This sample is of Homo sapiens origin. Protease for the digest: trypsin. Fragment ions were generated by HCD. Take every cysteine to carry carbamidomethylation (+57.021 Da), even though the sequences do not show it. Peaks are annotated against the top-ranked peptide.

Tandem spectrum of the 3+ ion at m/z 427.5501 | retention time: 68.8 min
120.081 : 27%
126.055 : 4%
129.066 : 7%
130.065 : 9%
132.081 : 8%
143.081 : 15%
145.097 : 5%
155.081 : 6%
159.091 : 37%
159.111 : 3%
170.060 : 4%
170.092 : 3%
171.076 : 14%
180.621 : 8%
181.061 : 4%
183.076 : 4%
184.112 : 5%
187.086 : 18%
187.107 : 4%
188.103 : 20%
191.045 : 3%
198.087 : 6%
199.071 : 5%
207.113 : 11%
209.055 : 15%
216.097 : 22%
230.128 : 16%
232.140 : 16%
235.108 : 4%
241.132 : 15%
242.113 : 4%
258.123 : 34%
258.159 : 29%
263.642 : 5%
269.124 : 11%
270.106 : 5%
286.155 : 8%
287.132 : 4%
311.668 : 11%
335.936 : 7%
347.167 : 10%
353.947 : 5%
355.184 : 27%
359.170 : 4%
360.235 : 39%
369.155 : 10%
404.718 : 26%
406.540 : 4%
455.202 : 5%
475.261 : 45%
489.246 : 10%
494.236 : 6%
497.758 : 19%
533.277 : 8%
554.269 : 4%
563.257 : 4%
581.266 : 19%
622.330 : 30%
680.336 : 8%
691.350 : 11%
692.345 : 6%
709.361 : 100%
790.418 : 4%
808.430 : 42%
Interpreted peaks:
360.235 y(3) +GRK
180.621 y(3) 2+
475.261 y(4) +D
622.330 y(5) +F
311.668 y(5) 2+
709.361 y(6) +S
355.184 y(6) 2+
808.430 y(7) +V
404.718 y(7) 2+
497.758 y(8) 2+ +W
533.277 y(9) 2+ +A
216.097 b(2) +NT
287.132 b(3) +A
691.350 y(6)-H2O
790.418 y(7)-H2O
489.246 y(8)-NH3 2+
198.087 b(2)-H2O
199.071 b(2)-NH3
269.124 b(3)-H2O
270.106 b(3)-NH3
455.202 b(4)-H2O
554.269 b(5)-H2O
188.103 a(2)
159.111 internal-VS-CO
187.107 internal-VS
207.113 internal-SF-CO
230.128 internal-AW-CO
235.108 internal-SF
258.123 internal-AW
258.159 internal-WV-CO
286.155 internal-WV
359.170 internal-TAW
120.081 immonium F
159.091 immonium W
Assignment: NTAWVSFDGRK, 99%
Modified residues: none
Elemental formula: C57H85N17O17
Matched intensity: 72%
Bonds covered: 7 of 10
Source protein: NAD kinase (NADK, O95544)
Position in protein: 376-386
Stretches of unproven order: N1-T2, G9-K11